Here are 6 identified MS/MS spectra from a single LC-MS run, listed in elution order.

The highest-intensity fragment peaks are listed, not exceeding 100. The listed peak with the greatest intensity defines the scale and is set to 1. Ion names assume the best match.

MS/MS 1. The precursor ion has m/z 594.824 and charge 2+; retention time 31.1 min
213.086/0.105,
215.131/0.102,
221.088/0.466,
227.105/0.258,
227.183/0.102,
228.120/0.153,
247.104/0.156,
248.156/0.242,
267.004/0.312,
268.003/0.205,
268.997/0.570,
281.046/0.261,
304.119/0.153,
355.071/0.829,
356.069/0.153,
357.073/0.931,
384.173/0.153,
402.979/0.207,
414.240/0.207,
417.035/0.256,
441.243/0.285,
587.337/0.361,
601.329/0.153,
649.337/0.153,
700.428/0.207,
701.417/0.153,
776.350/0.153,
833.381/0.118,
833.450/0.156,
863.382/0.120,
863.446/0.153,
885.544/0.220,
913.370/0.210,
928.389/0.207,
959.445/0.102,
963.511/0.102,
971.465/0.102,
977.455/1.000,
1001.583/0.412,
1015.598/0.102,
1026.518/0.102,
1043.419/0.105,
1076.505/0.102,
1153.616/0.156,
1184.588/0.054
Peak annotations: y2 at 248.16, y5 at 587.34, y6 at 700.43, y8 at 885.54, b3 at 304.12
Assignment: STDGKLPEITK, probable
Mods: none; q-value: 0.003; Precursor neutral mass: 1187.633 Da

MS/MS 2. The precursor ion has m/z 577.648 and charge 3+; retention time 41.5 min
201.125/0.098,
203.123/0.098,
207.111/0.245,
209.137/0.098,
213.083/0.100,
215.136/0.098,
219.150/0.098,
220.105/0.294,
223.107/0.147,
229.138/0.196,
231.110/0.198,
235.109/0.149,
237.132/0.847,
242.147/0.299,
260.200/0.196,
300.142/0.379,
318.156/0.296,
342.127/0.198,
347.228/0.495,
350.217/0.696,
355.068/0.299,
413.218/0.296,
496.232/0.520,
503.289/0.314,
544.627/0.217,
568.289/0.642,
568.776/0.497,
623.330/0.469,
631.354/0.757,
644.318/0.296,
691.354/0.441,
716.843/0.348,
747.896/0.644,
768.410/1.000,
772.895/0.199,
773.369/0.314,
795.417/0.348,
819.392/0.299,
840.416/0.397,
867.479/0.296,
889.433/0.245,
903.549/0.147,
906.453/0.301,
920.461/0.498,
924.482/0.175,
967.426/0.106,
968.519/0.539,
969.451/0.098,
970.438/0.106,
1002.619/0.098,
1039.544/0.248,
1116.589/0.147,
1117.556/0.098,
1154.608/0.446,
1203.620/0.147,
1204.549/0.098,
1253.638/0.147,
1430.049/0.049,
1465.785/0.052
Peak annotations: y5 at 503.29, y6 at 631.35, y7 at 768.41, y8 at 867.48, y9 at 968.52, y10 at 1039.54, y11 at 1154.61, y12 at 1253.64, y14²⁺ at 691.35, y15²⁺ at 747.90, b2 at 237.13, b3 at 350.22, a2 at 209.14, int. LGA at 242.15
Assignment: VHLGAVDATVHQGLASR, confident
Mods: none; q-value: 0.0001; Precursor neutral mass: 1729.922 Da

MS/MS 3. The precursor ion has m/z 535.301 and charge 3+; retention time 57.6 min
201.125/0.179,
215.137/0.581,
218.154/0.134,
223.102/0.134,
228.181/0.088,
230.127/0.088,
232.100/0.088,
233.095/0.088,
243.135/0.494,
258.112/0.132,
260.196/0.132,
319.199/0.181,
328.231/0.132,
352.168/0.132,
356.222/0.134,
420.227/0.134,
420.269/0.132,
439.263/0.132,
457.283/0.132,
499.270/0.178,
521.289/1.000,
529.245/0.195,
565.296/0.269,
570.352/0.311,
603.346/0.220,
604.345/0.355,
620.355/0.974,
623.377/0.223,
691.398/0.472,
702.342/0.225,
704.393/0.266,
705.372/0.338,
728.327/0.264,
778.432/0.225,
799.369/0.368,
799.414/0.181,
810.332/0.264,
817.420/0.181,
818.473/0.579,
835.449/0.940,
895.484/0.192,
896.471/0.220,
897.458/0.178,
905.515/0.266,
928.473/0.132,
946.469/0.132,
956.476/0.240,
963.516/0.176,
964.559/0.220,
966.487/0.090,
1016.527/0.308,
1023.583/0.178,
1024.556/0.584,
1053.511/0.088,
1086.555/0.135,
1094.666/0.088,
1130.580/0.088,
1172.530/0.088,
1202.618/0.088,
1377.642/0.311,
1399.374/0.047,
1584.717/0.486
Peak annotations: y3 at 319.20, y5 at 521.29, y6 at 620.36, y7 at 691.40, y8 at 778.43, y9 at 835.45, y10 at 963.52, b2 at 215.14, b5 at 570.35, y6-NH3 at 603.35, y10-NH3 at 946.47, y11-H2O at 1016.53, b4-H2O at 439.26, b6-H2O at 623.38, b9-H2O at 895.48, b9-NH3 at 896.47, int. VT at 201.13, int. LE at 243.14
Assignment: TLLELAQGSAVTTATK, confident
Mods: none; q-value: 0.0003; From protein: Transforming growth factor-beta-induced protein ig-h3 (LOC110504485, A0A8C7T6B6); Residues: 371-386; Precursor neutral mass: 1602.881 Da

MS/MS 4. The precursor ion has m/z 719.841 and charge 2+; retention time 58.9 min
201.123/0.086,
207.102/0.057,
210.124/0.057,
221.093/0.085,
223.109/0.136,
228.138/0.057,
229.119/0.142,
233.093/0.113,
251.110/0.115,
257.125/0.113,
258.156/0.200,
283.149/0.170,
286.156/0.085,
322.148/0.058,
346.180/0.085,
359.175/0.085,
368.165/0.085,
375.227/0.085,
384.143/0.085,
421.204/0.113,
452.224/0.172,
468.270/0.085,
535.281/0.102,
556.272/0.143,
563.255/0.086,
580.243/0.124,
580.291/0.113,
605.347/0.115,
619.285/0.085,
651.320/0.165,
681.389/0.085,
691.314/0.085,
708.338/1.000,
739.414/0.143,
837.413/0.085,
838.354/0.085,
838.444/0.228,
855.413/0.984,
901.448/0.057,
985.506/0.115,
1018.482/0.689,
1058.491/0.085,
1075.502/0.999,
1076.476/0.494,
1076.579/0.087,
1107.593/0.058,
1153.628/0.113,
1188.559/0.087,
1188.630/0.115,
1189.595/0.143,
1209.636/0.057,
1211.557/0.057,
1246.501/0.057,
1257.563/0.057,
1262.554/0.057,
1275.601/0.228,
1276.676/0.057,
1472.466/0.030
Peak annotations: y4 at 452.22, y5 at 580.29, y6 at 651.32, y7 at 708.34, y8 at 855.41, y9 at 1018.48, y10 at 1075.50, y11 at 1188.56, y12 at 1275.60, b4 at 421.20, y5-NH3 at 563.26, y7-NH3 at 691.31, b2-H2O at 233.09, b3-H2O at 346.18, a2 at 223.11, int. SL at 201.12, int. GY at 221.09, int. GAQ at 257.13
Assignment: YSLGYFGAQYGGR, confident
Mods: none; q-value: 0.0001; Precursor neutral mass: 1437.667 Da

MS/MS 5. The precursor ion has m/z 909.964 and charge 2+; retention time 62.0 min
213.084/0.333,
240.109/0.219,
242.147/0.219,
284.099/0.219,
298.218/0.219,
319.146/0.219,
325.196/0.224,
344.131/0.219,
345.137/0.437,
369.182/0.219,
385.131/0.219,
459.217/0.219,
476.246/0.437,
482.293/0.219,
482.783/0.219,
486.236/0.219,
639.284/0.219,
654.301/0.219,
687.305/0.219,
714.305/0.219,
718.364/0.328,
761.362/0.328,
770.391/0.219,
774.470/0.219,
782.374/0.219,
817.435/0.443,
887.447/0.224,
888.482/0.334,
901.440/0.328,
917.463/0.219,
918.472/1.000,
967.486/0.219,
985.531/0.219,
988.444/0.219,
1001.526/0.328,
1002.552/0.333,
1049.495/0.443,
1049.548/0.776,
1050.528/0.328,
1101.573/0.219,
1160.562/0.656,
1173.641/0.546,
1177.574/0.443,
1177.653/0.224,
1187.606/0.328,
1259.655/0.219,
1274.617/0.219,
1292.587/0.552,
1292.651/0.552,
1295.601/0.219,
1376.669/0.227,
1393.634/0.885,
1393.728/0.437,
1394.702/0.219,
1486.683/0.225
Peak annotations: y4 at 476.25, y6 at 718.36, y7 at 817.44, y8 at 918.47, y9 at 1049.55, y10 at 1177.57, y11 at 1292.59, y12 at 1393.63, y13²⁺ at 761.36, b3 at 298.22, b7 at 770.39, b8 at 901.44, b10 at 1101.57, y4-NH3 at 459.22, y10-NH3 at 1160.56, y11-H2O at 1274.62, int. QTD at 345.14
Assignment: ALLQTDQMTVELTAER, probable
Mods: none; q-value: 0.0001; Precursor neutral mass: 1817.913 Da

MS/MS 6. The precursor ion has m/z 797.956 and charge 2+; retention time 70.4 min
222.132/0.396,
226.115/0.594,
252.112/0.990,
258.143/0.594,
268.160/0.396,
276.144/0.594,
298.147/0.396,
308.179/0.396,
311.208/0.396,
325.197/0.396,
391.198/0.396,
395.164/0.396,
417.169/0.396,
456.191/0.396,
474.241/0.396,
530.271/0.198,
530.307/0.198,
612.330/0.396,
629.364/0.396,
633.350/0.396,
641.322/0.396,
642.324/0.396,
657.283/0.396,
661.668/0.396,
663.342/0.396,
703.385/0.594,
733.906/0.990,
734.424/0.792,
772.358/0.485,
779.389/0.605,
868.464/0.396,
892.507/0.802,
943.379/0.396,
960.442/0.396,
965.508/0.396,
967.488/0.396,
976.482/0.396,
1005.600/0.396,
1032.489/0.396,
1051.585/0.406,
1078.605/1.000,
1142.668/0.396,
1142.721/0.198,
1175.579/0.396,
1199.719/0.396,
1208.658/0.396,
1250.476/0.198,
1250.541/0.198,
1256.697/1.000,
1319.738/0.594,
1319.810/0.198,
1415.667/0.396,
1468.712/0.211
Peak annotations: y7 at 892.51, y8 at 1005.60, y9 at 1142.67, y11 at 1256.70, b3 at 226.12, b8 at 703.39, b13 at 1319.74, y2-H2O at 258.14, int. LNY at 391.20
Assignment: GAPIGGHILNYLLEK, probable
Mods: none; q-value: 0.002; Precursor neutral mass: 1593.897 Da

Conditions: This sample is of Oncorhynchus mykiss origin. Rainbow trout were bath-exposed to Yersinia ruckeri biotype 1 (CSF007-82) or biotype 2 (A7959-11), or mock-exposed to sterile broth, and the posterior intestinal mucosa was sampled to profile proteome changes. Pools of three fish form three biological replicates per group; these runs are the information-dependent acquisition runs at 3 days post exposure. The sample: material: posterior intestinal mucosa; treatment: mock exposure (sterile tryptic soya broth); time: 3 days post exposure; extract: FASP tryptic digest. The digesting enzyme was trypsin. Run on TripleTOF 5600.